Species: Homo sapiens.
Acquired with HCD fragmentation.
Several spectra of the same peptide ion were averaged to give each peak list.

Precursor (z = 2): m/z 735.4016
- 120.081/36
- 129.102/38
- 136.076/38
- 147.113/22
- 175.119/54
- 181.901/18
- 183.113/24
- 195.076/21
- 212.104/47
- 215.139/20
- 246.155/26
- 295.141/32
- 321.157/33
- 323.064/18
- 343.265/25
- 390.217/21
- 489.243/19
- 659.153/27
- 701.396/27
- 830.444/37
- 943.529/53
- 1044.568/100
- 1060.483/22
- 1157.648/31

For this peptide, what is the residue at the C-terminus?
R (arginine).

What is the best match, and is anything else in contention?
NPTLTLEVLNEAR (99%)

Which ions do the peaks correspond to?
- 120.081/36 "none"
- 129.102/38 "none"
- 136.076/38 "none"
- 147.113/22 "none"
- 175.119/54 "y1"
- 181.901/18 "none"
- 183.113/24 "none"
- 195.076/21 "b2-NH3"
- 212.104/47 "b2"
- 215.139/20 "internal-TL"
- 246.155/26 "y2"
- 295.141/32 "b3-H2O"
- 321.157/33 "none"
- 323.064/18 "none"
- 343.265/25 "none"
- 390.217/21 "none"
- 489.243/19 "y4"
- 659.153/27 "none"
- 701.396/27 "y6"
- 830.444/37 "y7"
- 943.529/53 "y8"
- 1044.568/100 "y9"
- 1060.483/22 "none"
- 1157.648/31 "y10"

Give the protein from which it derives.
Protein-glutamine gamma-glutamyltransferase E (TGM3, Q08188), residues 594 to 606.

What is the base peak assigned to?
It is y9 at m/z 1044.568: the last 9 residues (TLEVLNEAR), charge 1+.